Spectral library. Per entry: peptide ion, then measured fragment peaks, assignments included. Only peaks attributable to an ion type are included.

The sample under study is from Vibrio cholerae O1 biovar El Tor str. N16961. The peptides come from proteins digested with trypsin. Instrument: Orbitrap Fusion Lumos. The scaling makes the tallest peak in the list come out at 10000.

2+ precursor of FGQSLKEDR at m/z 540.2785
101.070 3203 [imm(Q)], 102.054 1271 [imm(E)]
120.081 5228 [imm(F)], 175.119 5941 [y(1)]
177.102 874 [a(2)], 205.097 1637 [b(2)]
290.147 3860 [y(2)], 333.155 1716 [b(3)]
402.178 1194 [b(4)-H2O], 419.189 2339 [y(3)]
429.227 2455 [y(7)-H2O++], 429.722 4531 [y(7)-NH3++]
438.232 1256 [y(7)++], 457.742 967 [y(8)-H2O++]
466.744 9110 [y(8)++], 531.269 3374 [prec-H2O++]
531.765 4018 [prec-NH3++], 547.282 4472 [y(4)]
660.369 4177 [y(5)], 747.399 10000 [y(6)]
790.402 1449 [b(7)], 875.457 1593 [y(7)]
905.423 1312 [b(8)], 915.452 1204 [y(8)-NH3]
932.474 2919 [y(8)]
How sure: 99%